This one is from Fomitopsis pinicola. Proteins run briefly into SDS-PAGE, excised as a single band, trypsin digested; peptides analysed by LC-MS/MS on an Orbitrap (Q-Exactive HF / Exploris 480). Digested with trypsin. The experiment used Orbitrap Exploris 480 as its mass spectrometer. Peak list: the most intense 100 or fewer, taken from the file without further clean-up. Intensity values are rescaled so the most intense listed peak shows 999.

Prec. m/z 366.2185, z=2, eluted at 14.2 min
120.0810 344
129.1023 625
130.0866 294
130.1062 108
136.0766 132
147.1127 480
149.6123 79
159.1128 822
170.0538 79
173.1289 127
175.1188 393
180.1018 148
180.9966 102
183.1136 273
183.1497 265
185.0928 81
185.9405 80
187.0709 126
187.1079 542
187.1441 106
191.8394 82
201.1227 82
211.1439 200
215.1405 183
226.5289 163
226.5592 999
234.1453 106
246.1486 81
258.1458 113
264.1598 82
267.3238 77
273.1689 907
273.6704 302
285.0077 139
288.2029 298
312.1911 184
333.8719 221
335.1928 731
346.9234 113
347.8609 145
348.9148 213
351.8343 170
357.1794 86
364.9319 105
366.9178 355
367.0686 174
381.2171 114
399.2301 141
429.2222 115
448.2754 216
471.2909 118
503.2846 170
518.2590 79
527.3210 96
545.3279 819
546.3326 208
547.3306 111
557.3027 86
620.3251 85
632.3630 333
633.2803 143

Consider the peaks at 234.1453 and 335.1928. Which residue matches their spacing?
Observed 101.0475, residue mass 101.0477, matched to threonine (T).

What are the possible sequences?
VSPITSK (99%)

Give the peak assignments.
y1 147.11 | y2 234.15 | y3 335.19 | y4 448.28 | y5 545.33 | y5++ 273.17 | y6 632.36 | b2 187.11 | y1-H2O 129.10 | y1-NH3 130.09 | y5-H2O 527.32 | y5-H2O++ 264.16 | a2 159.11 | int(PI-CO) 183.15 | int(SP) 185.09 | int(IT-CO) 187.14 | int(PI) 211.14 | int(IT) 215.14 | int(PIT) 312.19 | y1-H2O iso1 130.11 | y5++ iso1 273.67 | y5 iso1 546.33 | y5 iso2 547.33

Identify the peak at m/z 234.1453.
m/z 234.1453 corresponds to y2, i.e. the last 2 residues (SK), charge 1+.

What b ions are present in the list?
b2.